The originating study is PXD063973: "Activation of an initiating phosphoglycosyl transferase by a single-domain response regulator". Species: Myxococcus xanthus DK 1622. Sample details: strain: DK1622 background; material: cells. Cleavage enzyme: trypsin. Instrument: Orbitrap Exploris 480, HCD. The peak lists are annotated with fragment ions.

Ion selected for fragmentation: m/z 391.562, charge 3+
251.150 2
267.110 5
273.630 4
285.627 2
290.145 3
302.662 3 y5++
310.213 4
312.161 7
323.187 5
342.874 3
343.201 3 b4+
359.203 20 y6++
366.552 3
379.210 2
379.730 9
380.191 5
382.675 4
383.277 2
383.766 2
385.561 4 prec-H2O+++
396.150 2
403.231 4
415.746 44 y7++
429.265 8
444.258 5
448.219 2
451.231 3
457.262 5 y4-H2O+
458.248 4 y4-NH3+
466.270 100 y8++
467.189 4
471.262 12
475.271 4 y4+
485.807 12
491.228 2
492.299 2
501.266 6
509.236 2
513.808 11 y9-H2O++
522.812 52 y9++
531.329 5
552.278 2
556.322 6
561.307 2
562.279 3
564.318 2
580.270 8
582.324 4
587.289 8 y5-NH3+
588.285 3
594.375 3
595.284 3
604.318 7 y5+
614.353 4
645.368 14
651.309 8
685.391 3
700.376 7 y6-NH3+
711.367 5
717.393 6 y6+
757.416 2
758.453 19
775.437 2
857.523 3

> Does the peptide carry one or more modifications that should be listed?
Negative.

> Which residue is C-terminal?
That is arginine (R).

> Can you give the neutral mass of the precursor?
A neutral mass of 1171.664 Da follows from (m/z − 1.00728) × 3.

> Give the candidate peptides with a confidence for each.
- GALTLIESGRR: 0.99

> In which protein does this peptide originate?
ATP synthase epsilon chain (atpC, Q1CX38), residues 48 to 58.